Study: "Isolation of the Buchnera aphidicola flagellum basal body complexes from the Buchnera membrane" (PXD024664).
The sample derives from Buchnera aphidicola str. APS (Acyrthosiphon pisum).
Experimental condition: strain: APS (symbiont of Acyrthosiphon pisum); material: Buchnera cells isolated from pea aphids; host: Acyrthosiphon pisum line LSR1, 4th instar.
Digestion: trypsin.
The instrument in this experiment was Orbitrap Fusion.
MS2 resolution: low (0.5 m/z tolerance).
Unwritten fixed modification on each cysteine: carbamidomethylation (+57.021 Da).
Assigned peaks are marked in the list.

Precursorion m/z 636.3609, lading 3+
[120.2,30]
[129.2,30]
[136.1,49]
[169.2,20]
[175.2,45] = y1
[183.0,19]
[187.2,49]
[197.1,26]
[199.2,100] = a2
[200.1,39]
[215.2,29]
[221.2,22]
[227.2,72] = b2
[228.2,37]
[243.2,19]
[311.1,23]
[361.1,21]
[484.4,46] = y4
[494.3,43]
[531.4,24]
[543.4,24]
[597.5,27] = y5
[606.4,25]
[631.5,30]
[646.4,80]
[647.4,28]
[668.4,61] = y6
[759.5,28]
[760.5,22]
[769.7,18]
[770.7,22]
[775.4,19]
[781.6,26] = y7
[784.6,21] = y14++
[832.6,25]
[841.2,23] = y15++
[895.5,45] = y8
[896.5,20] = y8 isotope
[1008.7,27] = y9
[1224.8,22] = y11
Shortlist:
1. IILNTQSEINIAITHAR	99%
Modifications: none
Elemental formula: C83H143N25O26
Mass error: -1.4 ppm
Source protein: ATP synthase subunit b (atpF, P57120)
Stretches of unproven order: N4-Q6, S7-E8, T14-A16